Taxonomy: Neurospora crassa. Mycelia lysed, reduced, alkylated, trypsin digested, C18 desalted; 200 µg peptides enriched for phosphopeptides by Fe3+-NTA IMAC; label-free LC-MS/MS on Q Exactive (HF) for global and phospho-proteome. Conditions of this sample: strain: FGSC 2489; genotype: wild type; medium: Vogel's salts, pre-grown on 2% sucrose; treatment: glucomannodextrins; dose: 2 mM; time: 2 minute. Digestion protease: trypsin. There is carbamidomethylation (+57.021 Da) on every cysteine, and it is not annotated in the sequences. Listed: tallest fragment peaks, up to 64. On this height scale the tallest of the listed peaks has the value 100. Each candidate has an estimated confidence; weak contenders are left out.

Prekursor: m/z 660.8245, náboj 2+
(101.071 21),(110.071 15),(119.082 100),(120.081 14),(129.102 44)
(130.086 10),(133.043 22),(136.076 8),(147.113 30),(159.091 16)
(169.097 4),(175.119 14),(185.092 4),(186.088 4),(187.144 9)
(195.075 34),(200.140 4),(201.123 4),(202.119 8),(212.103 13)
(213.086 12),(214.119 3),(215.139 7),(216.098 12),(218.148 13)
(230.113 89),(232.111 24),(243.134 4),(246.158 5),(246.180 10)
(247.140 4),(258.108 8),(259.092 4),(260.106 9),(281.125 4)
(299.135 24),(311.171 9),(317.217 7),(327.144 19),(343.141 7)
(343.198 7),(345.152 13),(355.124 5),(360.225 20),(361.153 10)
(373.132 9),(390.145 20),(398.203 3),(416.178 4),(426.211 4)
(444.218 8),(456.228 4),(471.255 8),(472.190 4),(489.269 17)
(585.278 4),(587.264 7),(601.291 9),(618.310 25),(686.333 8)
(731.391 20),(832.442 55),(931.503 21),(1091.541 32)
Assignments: 101.071 [immonium Q] | 129.102 [y1-18] | 130.086 [y1-17] | 133.043 [immonium C(cam)] | 147.113 [y1] | 187.144 [int TL-28] | 201.123 [int VT] | 202.119 [a2] | 212.103 [b2-18] | 213.086 [b2-17] | 214.119 [int NV] | 215.139 [int TL] | 230.113 [b2] | 232.111 [int CV-28] | 243.134 [int LE] | 246.180 [y2] | 259.092 [int EE] | 260.106 [int CV] | 343.141 [int CVT-18] | 343.198 [y3-17] | 360.225 [y3] | 361.153 [int CVT] | 390.145 [b3] | 471.255 [y4-18] | 472.190 [b4-17] | 489.269 [y4] | 618.310 [y5] | 731.391 [y6] | 832.442 [y7] | 931.503 [y8] | 1091.541 [y9]
First choice: TQCVTLEENVK (confidence 99%)
Modifications: only the fixed ones | Precursor error: -3.5 ppm | Bonds covered: 9 of 10 | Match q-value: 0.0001 | Organism: Neurospora crassa | Neutral mass: 1319.634 Da | Residues whose order the peaks leave open: T1-Q2